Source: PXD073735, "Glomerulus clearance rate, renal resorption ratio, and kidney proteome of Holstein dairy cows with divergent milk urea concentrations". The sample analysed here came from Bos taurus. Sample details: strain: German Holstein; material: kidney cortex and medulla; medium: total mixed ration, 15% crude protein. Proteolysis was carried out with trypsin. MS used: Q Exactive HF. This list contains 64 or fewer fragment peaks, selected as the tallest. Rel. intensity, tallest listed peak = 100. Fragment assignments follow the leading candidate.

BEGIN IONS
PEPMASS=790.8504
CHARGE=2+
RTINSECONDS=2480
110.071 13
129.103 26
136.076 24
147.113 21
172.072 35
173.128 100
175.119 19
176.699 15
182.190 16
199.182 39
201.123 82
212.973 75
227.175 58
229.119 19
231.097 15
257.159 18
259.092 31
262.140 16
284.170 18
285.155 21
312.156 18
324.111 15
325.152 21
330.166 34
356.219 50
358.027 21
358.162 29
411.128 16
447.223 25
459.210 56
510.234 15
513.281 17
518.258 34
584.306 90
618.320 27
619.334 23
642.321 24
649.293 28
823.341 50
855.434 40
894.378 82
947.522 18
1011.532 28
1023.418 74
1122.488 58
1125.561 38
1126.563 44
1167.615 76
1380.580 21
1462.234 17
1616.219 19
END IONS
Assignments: 147.113 y1 | 262.140 y2 | 447.223 y4 | 518.258 y5 | 649.293 y6 | 823.341 y7 | 894.378 y8 | 1023.418 y9 | 1122.488 y10 | 1380.580 y12 | 201.123 b2 | 330.166 b3 | 459.210 b4 | 129.103 y1-H2O | 312.156 b3-H2O | 173.128 a2 | 358.162 int. VEE
Possible sequences:
1. TVEEVEAC(+71.04)MAGQDK 99%
PTMs: propionamide on C8
Calculated mass: 1579.6858 Da
Explained intensity: 43%
Bonds covered: 11 of 13
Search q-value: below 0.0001
Protein match: Xaa-Pro dipeptidase (PEPD, A0AAA9U062)
Precursor neutral mass: 1579.686 Da
Residues whose order the peaks leave open: T1-V2, G11-Q12